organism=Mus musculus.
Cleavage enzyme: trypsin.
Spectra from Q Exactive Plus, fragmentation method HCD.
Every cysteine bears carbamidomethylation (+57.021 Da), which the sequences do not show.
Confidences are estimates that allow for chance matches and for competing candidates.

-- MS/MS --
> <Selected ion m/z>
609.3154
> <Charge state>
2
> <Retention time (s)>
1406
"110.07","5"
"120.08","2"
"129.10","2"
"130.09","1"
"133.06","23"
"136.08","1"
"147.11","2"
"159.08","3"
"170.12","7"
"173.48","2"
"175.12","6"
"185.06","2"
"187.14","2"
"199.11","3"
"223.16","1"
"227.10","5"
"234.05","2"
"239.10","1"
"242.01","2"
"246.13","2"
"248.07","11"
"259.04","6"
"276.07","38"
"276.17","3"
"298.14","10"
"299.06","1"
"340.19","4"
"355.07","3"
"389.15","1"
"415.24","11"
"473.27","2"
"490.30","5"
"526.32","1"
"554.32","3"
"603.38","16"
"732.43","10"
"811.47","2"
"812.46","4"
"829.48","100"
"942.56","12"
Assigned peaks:
y1: 175.12
y2: 276.17
y3: 490.30
y4: 603.38
y5: 732.43
y6: 829.48
y6++: 415.24
y7: 942.56
b2: 276.07
b3: 389.15
y3-NH3: 473.27
y6-H2O: 811.47
y6-NH3: 812.46
a2: 248.07
int PE-CO: 199.11
int PE: 227.10
int LPE: 340.19
int PELK[hydroxyisobutyryl]: 554.32
Match: DCLPELK[hydroxyisobutyryl]TR
Estimated confidence: 90%
PTMs: hydroxyisobutyrylation on K7 | Theoretical neutral mass: 1216.6122 Da | Precursor error: +3.3 ppm | Share of listed intensity explained: 74% | Bond coverage: 7 of 8 | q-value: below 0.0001 | Protein's organism: Mus musculus